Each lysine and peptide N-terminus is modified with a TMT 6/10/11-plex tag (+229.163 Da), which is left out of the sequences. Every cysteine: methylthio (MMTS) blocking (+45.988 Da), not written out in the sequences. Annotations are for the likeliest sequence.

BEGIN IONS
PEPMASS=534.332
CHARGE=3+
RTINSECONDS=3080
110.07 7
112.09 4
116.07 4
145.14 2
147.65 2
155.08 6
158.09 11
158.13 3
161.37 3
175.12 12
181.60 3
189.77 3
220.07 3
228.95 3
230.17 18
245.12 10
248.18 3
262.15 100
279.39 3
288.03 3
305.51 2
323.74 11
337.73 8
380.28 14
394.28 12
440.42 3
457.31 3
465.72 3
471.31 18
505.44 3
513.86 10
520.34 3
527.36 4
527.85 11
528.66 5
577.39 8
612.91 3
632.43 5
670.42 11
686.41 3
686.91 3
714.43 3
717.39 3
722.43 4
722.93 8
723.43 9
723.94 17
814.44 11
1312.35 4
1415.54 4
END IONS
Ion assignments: 175.12 is y1 +R; 262.15 is y2 +S; 717.39 is y7; 814.44 is y8 +P; 337.73 is b2^2 +SK; 394.28 is b3^2 +L; 471.31 is b5^2 +PG; 527.85 is b6^2 +I; 577.39 is b7^2 +V; 612.91 is b8^2 +A; 670.42 is b9^2 +D; 158.09 is y1-NH3; 245.12 is y2-NH3; 155.08 is PG internal; 112.09 is imm R-NH3; 230.17 is tag ion
Peptide: SKLPGIVADSR (secure, 99%)
Modified residues: only the fixed ones; Calculated monoisotopic mass: 1599.9714 Da; Intensity explained: 60%; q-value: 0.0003; Protein match: Antithrombin-III (SERPINC1, G1SIK0); Position in protein: 382-392; Protein's organism: Oryctolagus cuniculus; Residues whose order the peaks leave open: S1-K2

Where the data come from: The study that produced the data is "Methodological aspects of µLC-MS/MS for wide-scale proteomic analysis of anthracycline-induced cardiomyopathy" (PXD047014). organism=Oryctolagus cuniculus. Recorded for this sample: strain: New Zealand White; material: left ventricular myocardium; tmt channels: daunorubicin-treated and saline control, 3 animals each. Proteins were proteolysed with trypsin. Acquisition details: instrument Q Exactive, fragmentation HCD.